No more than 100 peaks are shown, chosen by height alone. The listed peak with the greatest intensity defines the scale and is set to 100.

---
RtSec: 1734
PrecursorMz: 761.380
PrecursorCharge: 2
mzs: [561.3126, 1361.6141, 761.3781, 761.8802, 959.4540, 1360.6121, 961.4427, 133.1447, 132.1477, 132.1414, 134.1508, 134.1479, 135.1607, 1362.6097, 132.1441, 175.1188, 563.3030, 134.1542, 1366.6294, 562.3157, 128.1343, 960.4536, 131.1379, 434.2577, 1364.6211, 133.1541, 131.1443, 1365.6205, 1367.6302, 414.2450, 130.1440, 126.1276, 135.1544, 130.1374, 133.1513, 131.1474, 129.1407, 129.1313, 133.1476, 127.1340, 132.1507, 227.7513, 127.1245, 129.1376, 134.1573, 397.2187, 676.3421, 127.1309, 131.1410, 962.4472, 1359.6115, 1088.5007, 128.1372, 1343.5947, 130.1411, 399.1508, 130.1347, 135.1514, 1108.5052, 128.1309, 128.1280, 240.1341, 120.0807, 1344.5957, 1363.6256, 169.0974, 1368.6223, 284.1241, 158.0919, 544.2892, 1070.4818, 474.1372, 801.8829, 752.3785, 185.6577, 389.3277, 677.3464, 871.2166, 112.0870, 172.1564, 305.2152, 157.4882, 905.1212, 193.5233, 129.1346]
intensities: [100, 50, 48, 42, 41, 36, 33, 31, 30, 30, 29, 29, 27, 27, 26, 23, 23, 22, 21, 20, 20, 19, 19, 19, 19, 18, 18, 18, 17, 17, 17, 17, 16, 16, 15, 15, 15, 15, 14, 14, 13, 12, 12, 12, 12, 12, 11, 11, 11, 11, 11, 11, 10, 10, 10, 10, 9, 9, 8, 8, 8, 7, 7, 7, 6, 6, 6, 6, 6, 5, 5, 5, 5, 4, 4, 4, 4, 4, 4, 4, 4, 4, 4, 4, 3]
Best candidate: (tmtpro)-EEPGEDFPAAR, very strong
Formula: C60[13C]7H101N15[15N]2O23 | Calculated mass: 1520.7432 Da | Intensity explained: 80% | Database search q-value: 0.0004 | Species: Homo sapiens | Stretches of unproven order: P3-E5, P8-A10
Ion assignments: 112.0870 Imm-R-NH3, 120.0807 Imm-F, 126.1276 reporter, 127.1245 reporter, 127.1309 reporter, 127.1340 reporter, 128.1280 reporter, 128.1309 reporter, 128.1343 reporter, 128.1372 reporter, 129.1313 reporter, 129.1346 reporter, 129.1376 reporter, 129.1407 reporter, 130.1347 reporter, 130.1374 reporter, 130.1411 reporter, 130.1440 reporter, 131.1379 reporter, 131.1410 reporter, 131.1443 reporter, 131.1474 reporter, 132.1414 reporter, 132.1441 reporter, 132.1477 reporter, 132.1507 reporter, 133.1447 reporter, 133.1476 reporter, 133.1513 reporter, 133.1541 reporter, 134.1479 reporter, 134.1508 reporter, 134.1542 reporter, 134.1573 reporter, 135.1514 reporter, 135.1544 reporter, 135.1607 reporter, 158.0919 y_1-NH3, 169.0974 int. PA, 175.1188 y_1, 240.1341 int. PAA, 284.1241 int. EPG, 305.2152 intact tag, 397.2187 y_4-NH3, 399.1508 int. PGED, 414.2450 y_4, 434.2577 b_1, 544.2892 y_5-NH3, 561.3126 y_5, 562.3157 y_5 isotope, 563.3030 b_2, 676.3421 y_6, 677.3464 y_6 isotope, 752.3785 parent-H2O++, 761.3781 parent++, 761.8802 parent++ isotope, 959.4540 y_9, 960.4536 y_9 isotope, 961.4427 b_6, 962.4472 b_6 isotope, 1070.4818 y_10-H2O, 1088.5007 y_10, 1108.5052 b_7

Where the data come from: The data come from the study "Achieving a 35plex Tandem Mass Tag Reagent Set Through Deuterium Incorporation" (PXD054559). Organism(s): Homo sapiens. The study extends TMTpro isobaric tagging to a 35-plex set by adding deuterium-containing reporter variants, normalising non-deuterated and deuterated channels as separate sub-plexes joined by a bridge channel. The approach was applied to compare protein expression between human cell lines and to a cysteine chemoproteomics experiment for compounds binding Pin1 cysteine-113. Recorded for this sample: material: cells. Proteins were cut into peptides with trypsin. Ions fragmented via HCD.